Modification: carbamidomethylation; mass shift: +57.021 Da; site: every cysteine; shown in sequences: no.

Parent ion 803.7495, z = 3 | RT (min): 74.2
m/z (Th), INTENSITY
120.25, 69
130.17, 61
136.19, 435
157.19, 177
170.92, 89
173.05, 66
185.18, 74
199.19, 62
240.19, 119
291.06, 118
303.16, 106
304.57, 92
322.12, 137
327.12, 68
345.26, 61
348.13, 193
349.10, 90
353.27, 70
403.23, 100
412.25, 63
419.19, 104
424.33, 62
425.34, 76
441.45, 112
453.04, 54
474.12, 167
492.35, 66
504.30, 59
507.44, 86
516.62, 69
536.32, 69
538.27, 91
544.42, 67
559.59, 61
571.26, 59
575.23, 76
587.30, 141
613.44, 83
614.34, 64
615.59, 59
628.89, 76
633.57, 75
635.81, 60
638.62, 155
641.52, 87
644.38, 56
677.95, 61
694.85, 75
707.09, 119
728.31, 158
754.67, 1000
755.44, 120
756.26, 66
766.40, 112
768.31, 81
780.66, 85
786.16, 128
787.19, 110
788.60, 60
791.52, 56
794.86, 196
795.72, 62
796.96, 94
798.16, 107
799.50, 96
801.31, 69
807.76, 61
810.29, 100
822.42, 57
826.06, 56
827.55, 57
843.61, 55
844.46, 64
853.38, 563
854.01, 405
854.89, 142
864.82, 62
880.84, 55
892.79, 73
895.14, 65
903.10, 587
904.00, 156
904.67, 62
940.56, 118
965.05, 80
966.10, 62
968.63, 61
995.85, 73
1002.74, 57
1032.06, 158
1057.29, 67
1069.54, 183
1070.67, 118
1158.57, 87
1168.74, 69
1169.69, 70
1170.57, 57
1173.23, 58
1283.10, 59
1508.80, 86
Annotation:
441.45	y3 +HER
827.55	y6 +QEE
940.56	y7 +L
1168.74	y9 +ID
641.52	y10++ +L
754.67	y12++ +PE
853.38	y14++ +PT
903.10	y15++ +V
1169.69	y20++
185.18	b2 +AL
348.13	b3 +Y
419.19	b4 +A
677.95	b13++
424.33	y3-NH3
587.30	b6-H2O
157.19	a2 or y1-H2O
798.16	precursor-H2O+++
136.19	Imm-Y
Shortlist:
1) ALYASVVPTPELIDLQEEHER | 99%
Modifications: none
Theoretical neutral mass: 2408.2224 Da
Precursor mass error: +1.8 ppm
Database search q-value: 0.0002
Observed mass: 2408.227 Da

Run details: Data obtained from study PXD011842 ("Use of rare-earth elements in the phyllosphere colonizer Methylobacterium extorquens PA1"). The sample analysed here came from Methylorubrum extorquens PA1. Sample conditions: strain: PA1; material: bacterial cells; setting: in planta (Arabidopsis thaliana phyllosphere). Digestion of the proteins employed trypsin. MS/MS on Orbitrap Fusion, fragmentation by HCD. Fragment tolerance: 0.5 m/z.